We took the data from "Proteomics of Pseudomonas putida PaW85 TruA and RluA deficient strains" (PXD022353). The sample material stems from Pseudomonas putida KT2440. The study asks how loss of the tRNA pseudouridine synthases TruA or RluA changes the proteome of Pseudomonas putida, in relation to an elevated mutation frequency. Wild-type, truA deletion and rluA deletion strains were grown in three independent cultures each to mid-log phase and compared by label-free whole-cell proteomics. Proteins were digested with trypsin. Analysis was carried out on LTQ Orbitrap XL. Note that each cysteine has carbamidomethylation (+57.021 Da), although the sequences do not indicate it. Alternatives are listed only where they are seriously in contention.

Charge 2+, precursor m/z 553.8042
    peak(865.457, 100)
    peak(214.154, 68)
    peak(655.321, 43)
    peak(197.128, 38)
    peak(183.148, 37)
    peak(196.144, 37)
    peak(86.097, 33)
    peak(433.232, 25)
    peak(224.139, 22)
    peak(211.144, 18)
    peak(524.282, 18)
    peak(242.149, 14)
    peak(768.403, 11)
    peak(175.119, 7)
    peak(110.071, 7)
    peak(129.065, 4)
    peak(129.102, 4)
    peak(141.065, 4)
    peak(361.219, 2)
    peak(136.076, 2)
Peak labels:
y_1 +R: 175.119
y_3 +SV: 361.219
y_4 +Y: 524.282
y_5 +M: 655.321
y_6 +I: 768.403
y_7 +P: 865.457
y_7++: 433.232
b_2 +QL: 242.149
b_2-H2O: 224.139
a_2: 214.154
int LP-CO: 183.148
int LP: 211.144
Imm-L/I: 86.097
Imm-Y: 136.076
Ranked matches:
#1 QLPIMYSVR, very strong
Modified residues: none; Formula: C50H83N13O13S; Calculated monoisotopic mass: 1105.5954 Da; Mass error: -1.4 ppm; Share of listed intensity explained: 81%; Bonds covered: 6 of 8; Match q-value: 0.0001